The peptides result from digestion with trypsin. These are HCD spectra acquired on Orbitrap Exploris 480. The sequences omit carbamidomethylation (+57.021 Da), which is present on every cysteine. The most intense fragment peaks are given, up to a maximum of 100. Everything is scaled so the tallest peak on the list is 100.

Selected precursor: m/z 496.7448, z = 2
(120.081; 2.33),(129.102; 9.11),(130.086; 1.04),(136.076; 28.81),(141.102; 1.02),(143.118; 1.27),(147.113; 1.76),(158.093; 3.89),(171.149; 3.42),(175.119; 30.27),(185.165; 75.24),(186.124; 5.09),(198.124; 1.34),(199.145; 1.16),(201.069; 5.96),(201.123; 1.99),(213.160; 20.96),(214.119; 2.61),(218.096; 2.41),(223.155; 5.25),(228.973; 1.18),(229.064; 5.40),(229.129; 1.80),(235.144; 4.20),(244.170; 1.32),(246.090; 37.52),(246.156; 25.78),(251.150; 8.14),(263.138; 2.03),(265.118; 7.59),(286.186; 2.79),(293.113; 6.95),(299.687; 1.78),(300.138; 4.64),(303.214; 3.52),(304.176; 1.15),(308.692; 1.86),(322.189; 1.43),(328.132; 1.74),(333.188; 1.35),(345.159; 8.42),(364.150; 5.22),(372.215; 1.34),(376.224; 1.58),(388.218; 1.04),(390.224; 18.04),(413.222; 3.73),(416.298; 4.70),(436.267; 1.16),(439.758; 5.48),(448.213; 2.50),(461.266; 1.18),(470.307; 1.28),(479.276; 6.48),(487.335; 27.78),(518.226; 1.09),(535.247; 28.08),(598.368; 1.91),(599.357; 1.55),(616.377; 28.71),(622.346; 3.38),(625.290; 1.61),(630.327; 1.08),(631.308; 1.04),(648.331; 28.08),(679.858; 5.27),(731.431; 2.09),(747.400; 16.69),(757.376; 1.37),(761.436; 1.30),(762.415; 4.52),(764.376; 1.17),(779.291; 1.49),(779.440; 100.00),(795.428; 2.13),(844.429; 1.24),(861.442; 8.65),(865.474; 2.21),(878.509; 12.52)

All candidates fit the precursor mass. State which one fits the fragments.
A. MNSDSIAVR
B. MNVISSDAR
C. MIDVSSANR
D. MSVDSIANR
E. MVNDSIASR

The answer is MNVISSDAR, option B. Matching the b and y ions to the spectrum gives 4 for A, 9 for B, 2 for C, 2 for D and 5 for E.

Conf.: secure, 99%
Peak annotations: 246.090 -> b2 | 175.119 -> y1 | 535.247 -> y5 | 648.331 -> y6 | 246.156 -> y2 | 747.400 -> y7 | 861.442 -> y8 | 345.159 -> b3 | 229.064 -> b2-NH3 | 158.093 -> y1-NH3 | 448.213 -> y4 | 218.096 -> a2 | 229.129 -> y2-NH3 | 328.132 -> b3-NH3 | 631.308 -> y6-NH3